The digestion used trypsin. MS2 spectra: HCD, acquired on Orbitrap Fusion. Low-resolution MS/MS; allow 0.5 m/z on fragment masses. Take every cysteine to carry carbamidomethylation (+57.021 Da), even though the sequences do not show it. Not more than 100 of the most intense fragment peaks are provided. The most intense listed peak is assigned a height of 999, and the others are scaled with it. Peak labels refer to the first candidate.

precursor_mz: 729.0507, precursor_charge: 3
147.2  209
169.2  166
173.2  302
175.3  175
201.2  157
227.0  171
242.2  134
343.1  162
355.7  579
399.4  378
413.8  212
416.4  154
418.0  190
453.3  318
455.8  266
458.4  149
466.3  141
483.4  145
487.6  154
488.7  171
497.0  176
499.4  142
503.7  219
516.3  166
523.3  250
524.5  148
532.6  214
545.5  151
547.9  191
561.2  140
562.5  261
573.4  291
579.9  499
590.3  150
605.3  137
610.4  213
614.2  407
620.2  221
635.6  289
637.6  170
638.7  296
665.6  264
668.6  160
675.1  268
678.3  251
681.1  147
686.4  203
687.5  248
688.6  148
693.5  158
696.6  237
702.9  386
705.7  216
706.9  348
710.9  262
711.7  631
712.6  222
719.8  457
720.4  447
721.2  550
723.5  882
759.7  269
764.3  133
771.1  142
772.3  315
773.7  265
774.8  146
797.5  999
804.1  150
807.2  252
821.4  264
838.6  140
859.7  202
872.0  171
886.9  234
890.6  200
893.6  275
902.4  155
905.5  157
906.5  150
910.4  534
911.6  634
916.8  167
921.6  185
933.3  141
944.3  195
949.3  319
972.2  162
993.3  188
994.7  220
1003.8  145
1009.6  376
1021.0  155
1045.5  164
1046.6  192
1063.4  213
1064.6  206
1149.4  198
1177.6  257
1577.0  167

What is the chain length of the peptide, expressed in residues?
21 residues.

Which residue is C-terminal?
R (arginine).

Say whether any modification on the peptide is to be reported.
No modifications to list.

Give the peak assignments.
y1 +R at 175.3; y3++ +II at 201.2; y4 +G at 458.4; y5 +D at 573.4; y7 +SH at 797.5; y7++ at 399.4; y8 +L at 910.4; y9 +V at 1009.6; y11++ +SL at 605.3; b9 at 905.5; b9++ at 453.3; b10++ +A at 488.7; b13++ +SLV at 638.7; b16++ +LSH at 807.2; b19++ +DGI at 949.3; b2-H2O at 169.2; b11-H2O at 1045.5; b12-H2O++ at 579.9

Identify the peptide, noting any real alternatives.
ADRFASAADASLVLSHDGIIR
Assignment confidence: 0.99

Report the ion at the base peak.
What appears at m/z 797.5 is y7, namely the last 7 residues (SHDGIIR), charge 1+.